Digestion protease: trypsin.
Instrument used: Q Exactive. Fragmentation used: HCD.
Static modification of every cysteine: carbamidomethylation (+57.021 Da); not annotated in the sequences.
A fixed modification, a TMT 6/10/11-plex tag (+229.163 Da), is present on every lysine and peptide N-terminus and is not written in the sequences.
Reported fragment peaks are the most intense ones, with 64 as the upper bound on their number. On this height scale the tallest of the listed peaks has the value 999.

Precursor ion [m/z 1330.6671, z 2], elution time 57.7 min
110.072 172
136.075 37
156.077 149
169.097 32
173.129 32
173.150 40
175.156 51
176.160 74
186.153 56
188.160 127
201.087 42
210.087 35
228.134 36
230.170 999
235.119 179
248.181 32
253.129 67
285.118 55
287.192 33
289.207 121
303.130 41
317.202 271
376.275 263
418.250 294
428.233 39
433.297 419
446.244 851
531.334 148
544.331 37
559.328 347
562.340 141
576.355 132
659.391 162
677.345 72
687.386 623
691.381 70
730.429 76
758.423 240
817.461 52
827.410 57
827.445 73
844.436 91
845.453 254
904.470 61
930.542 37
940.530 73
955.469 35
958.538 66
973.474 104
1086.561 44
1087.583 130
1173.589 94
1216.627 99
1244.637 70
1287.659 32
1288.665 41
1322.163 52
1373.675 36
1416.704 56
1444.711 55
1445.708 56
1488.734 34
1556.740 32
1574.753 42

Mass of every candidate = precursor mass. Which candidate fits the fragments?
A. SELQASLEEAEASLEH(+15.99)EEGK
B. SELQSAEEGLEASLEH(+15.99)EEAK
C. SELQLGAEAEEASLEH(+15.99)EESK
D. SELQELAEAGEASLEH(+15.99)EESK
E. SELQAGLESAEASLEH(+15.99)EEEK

A, i.e. SELQASLEEAEASLEH(+15.99)EEGK.

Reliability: strong, 90%
Peak labels:
  230.170 intact tag
  446.244 b2
  687.386 b4
  433.297 y2
  559.328 b3
  418.250 a2
  317.202 b1
  376.275 y1
  845.453 b6
  758.423 b5
  110.072 Imm-H
  659.391 a4
  531.334 a3
  562.340 y3
  1087.583 b8
  289.207 a1
  973.474 y6
  1216.627 b9
  1173.589 y8
  844.436 y5
  730.429 a5
  827.445 b6-H2O
  940.530 b7-H2O
  691.381 y4
  1244.637 y9
  958.538 b7
  827.410 y5-NH3
  1445.708 y11 isotope
  1416.704 b11
  1444.711 y11
  1322.163 prec-NH3 2+
  817.461 a6
  1086.561 y7
  201.087 int(EA)
  1288.665 b10 isotope
  428.233 b2-H2O
  930.542 a7
  544.331 y3-H2O
  1373.675 y10
  955.469 y6-H2O
  1287.659 b10